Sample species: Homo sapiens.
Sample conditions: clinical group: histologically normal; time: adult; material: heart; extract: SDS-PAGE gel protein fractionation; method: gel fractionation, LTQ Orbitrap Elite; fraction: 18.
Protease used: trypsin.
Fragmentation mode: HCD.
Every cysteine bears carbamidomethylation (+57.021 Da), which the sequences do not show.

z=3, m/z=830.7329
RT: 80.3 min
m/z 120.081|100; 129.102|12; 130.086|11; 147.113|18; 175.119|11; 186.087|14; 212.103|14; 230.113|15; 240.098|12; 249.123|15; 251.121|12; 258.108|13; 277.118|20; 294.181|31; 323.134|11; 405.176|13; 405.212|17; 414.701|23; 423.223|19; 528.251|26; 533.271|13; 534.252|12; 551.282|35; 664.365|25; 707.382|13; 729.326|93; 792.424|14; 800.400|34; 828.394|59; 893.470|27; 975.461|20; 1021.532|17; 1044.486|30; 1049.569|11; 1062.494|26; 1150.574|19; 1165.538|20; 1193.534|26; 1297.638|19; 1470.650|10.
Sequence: RAGGAN(+0.98)SNVFSMFEQTQIQEFK
Reliability: 0.95
PTMs: deamidation on N6 | Monoisotopic mass: 2489.1645 Da | Cleavages seen: 15 of 21 | From protein: Myosin regulatory light chain 2, ventricular/cardiac muscle isoform (MYL2, P10916) | Position in protein: 9-30 | Measured neutral mass: 2489.177 Da
Peak annotations: imm F (120.081) | b8 (729.326) | b9 (828.394) | y4 (551.282) | a9 (800.400) | y2 (294.181) | b11-H2O (1044.486) | y7 (893.470) | b11 (1062.494) | b6 (528.251) | b12 (1193.534) | y5 (664.365) | b9(2+) (414.701) | a12 (1165.538) | b10 (975.461) | internal FE (277.118) | y3 (423.223) | y10 (1297.638) | y9 (1150.574) | y1 (147.113) | y3-H2O (405.212) | y8 (1021.532) | internal QT (230.113) | internal FE-CO (249.123) | y6 (792.424) | internal AGG (186.087) | internal QT-H2O (212.103) | y4-H2O (533.271) | internal EQ (258.108) | internal FEQ (405.176) | internal EQ-H2O (240.098) | y1-H2O (129.102) | y4-NH3 (534.252) | y1-NH3 (130.086)